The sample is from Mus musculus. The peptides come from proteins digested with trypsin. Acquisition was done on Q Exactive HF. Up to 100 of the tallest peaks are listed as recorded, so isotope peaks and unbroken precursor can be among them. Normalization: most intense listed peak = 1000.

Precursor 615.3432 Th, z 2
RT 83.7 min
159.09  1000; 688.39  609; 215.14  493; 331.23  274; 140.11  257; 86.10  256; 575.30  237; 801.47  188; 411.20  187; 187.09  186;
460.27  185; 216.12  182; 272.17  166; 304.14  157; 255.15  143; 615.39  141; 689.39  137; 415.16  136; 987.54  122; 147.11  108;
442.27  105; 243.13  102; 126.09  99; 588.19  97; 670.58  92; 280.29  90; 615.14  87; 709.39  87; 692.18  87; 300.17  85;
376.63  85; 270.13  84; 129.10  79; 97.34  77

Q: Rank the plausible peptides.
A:
1) ELWIIDEK(+56.03)K (prob. 90%)

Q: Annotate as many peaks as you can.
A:
* 159.09 = imm W
* 688.39 = y5
* 215.14 = a2
* 331.23 = y2
* 86.10 = imm L/I
* 575.30 = y4
* 801.47 = y6
* 411.20 = b3-H2O
* 460.27 = y3
* 272.17 = internal-LW-CO
* 689.39 = y5 iso1
* 987.54 = y7
* 147.11 = y1
* 442.27 = y3-H2O
* 243.13 = b2
* 300.17 = internal-LW
* 129.10 = y1-H2O